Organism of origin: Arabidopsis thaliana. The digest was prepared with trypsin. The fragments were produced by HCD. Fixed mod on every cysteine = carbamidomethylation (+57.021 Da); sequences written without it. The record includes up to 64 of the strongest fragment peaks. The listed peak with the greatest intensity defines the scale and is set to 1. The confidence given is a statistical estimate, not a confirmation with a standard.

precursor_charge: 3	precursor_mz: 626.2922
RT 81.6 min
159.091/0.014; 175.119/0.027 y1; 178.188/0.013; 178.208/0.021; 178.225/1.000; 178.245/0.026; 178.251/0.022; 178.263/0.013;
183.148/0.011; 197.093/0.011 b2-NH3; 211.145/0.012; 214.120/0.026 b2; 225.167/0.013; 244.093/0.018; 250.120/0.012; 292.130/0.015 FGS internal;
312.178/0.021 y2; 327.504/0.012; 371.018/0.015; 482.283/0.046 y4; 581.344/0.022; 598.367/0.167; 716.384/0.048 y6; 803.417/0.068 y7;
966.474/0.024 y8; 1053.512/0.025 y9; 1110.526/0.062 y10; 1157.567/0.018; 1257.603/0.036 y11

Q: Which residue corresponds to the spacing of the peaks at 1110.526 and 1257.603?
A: The match is phenylalanine (F): gap 147.077, residue mass 147.068.

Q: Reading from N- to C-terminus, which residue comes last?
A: Residue: arginine (R).

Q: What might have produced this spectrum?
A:
  VNENYFGSYSSFGIHR (confidence 0.99)